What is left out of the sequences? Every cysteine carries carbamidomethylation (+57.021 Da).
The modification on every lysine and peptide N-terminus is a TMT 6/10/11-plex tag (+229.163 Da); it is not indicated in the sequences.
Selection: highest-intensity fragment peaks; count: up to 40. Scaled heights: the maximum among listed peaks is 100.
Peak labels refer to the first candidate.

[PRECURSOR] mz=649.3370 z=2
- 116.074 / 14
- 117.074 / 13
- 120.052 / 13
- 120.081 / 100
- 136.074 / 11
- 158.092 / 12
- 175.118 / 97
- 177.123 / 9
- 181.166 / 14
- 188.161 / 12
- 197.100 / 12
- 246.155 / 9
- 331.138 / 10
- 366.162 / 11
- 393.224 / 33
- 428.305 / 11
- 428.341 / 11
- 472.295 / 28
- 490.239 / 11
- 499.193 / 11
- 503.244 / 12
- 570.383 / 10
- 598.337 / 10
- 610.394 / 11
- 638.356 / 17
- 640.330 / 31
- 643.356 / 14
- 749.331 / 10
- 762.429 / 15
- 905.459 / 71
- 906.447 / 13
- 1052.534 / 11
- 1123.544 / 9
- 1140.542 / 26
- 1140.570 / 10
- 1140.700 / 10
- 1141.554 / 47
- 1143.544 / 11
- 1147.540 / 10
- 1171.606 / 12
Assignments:
ion	m/z
imm. F	120.081
y1-NH3	158.092
y1	175.118
y2	246.155
y3	393.224
b2	472.295
y4-H2O	490.239
precursor-H2O^2	640.330
b4	643.356
b6	905.459
b7	1052.534
b8	1123.544
Proposed peptides:
1. LEGNFDFAR [near certain]
Modified residues: only the fixed ones; Formula: C56[13C]4H89N14[15N]O17; Calculated monoisotopic mass: 1296.6665 Da; Explained intensity: 53%; Precursor neutral mass: 1296.659 Da; Residues the ladder does not order: L1-E2, G3-N4, F5-D6

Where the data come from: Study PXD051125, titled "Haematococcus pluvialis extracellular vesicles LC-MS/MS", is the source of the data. Sample conditions: organism: Haematococcus pluvialis; material: extracellular vesicles from culture medium; treatment: high light (350 µmol/m2/s) and sodium acetate (45 mM) stress; extract: exosome protein extraction kit, tryptic peptides; method: TMT labelling, HPLC fractionation, LC-MS/MS. Digestion of the proteins employed trypsin.